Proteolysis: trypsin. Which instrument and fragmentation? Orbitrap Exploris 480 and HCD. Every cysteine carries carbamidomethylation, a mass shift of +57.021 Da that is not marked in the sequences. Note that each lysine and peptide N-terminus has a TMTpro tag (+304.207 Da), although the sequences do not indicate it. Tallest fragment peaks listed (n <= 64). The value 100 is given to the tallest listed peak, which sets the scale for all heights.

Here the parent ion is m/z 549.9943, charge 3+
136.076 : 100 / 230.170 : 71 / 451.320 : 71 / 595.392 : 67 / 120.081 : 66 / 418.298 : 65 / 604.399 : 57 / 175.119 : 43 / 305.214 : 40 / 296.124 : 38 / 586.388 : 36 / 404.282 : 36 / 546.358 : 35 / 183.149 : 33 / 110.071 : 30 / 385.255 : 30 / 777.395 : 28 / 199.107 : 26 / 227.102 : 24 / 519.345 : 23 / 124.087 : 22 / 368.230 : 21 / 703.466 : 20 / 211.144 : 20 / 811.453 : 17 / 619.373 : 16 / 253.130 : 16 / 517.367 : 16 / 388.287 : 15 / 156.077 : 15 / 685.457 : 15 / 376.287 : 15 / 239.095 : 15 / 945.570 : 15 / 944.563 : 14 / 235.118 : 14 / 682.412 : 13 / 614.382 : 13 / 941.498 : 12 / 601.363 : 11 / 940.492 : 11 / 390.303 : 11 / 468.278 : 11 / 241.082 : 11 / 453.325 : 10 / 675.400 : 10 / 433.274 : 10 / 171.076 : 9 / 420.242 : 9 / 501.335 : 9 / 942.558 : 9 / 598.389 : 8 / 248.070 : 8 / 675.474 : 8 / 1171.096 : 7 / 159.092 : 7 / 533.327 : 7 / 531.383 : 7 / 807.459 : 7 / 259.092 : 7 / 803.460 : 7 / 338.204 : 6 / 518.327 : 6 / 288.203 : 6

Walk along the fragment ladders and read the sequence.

The precursor's neutral mass is 1646.961 Da, given m/z 549.9943 and charge 3+.

Reading the y ions from the C-terminus, with water plus a proton (19.018) as the start:
y1 175.119: +156.101 = R
y2 288.203: +113.084 = L/I
y3 385.255: +97.052 = P
y5 595.392: +210.137 = a mass that would fit L/I + P
The whole peptide (MH+) lies 1052.58 above the last y ion, matching residues not identified by this step

b ions: N-terminus first, starting mass one proton (1.007):
b1 418.298: +417.291 = L/I with the terminal +304.21
b2 519.345: +101.047 = T
b3 682.412: +163.067 = Y
b4 811.453: +129.041 = E
b5 940.492: +129.039 = E

Joining the ladders at b 940.492 and y 595.392: 113.09 = L/I

What the steps support is LTYEEL<210.137>PLR; they leave the rest open. Each L may be isoleucine.

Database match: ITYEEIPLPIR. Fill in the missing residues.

210.137 = PL (calculated 210.137)
Its calculated mass is 1646.957 Da, and the precursor gives 1646.961.

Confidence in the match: confident
Annotated peaks: immonium Y at 136.076, y1 at 175.119, y2 at 288.203, tag ion at 305.214, y3-NH3 at 368.230, y3 at 385.255, a1 at 390.303, b1 at 418.298, b2-H2O at 501.335, b2 at 519.345, y5 at 595.392, b3 at 682.412, b4 at 811.453, b5 at 940.492, b5 13C at 941.498